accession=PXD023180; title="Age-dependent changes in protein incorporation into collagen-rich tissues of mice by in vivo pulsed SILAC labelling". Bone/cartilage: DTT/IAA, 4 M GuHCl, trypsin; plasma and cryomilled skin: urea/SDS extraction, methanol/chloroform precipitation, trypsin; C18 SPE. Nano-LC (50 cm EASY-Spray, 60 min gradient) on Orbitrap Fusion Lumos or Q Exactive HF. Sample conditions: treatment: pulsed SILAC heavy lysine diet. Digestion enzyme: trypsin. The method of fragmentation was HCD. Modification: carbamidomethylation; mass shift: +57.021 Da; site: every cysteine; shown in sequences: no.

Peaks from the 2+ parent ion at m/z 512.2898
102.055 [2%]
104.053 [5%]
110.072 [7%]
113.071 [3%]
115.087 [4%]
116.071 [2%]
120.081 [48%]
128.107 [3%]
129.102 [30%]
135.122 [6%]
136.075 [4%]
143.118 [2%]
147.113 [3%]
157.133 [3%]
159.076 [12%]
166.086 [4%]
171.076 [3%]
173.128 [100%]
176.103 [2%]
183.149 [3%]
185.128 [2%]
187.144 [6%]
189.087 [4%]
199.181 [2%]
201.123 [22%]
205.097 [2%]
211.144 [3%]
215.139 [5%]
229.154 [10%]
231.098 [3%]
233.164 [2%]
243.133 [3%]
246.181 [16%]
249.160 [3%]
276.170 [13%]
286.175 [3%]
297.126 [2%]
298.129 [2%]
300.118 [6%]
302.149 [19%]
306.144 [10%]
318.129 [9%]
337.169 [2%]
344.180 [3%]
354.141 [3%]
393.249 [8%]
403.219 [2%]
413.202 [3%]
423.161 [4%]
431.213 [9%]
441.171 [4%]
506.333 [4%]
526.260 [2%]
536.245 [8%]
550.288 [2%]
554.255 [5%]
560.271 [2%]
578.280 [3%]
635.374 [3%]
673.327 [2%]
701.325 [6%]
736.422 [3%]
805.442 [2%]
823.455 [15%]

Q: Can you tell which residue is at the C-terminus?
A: Residue: valine (V).

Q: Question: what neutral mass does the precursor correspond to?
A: The neutral mass is 1022.565 Da, from (m/z − 1.00728) × 2.

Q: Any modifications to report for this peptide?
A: No, none to report.

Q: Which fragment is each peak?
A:
mz,ion
102.055,immonium E
120.081,immonium F
171.076,internal ST-H2O
173.128,a2
189.087,internal ST
201.123,b2
215.139,internal EL-CO
229.154,y2-NH3
231.098,internal TE
243.133,internal EL
246.181,y2
276.170,internal FK
300.118,internal STE-H2O
318.129,internal STE
344.180,internal TEL
393.249,y3
431.213,internal LSTE
506.333,y4
635.374,y5
736.422,y6
805.442,y7-H2O
823.455,y7

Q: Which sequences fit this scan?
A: SLSTELFKV, 0.99

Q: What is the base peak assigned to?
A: m/z 173.128 corresponds to a2, i.e. the first 2 residues (SL), charge 1+, minus CO.

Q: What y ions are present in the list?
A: y2, y3, y4, y5, y6 and y7.

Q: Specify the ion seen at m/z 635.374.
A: m/z 635.374, ion y5, the last 5 residues (ELFKV), charge 1+.

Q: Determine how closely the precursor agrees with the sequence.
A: Calculation gives m/z 512.2897, hence an error of +0.2 ppm.